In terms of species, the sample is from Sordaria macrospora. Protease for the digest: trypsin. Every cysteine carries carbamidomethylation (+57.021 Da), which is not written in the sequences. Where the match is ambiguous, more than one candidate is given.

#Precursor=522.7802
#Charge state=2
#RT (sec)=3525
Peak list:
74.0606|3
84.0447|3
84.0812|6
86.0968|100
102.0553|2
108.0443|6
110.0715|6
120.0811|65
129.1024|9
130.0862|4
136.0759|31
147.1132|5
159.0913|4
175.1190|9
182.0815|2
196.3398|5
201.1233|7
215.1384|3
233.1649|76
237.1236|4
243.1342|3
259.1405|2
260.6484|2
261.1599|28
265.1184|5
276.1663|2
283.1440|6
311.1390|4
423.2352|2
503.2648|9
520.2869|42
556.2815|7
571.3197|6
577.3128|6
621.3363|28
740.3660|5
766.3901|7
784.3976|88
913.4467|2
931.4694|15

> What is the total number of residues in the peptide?
8 residues.

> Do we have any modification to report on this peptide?
No modification to report.

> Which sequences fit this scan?
LFYTPFTR
Conf.: near certain, 99%

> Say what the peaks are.
175.1190 -> y1, 276.1663 -> y2, 423.2352 -> y3, 520.2869 -> y4, 260.6484 -> y4²⁺, 621.3363 -> y5, 784.3976 -> y6, 931.4694 -> y7, 261.1599 -> b2, 259.1405 -> y2-NH3, 503.2648 -> y4-NH3, 766.3901 -> y6-H2O, 233.1649 -> a2, 237.1236 -> YT-CO internal, 265.1184 -> YT internal, 283.1440 -> FY-CO internal, 311.1390 -> FY internal, 74.0606 -> imm T, 86.0968 -> imm L/I, 120.0811 -> imm F, 136.0759 -> imm Y

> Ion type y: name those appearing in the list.
y1, y2, y3, y4, y5, y6 and y7.

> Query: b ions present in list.
b2.

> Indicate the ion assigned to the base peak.
Ion: imm L/I. m/z: 86.0968. Corresponds to the immonium ion of leucine or isoleucine.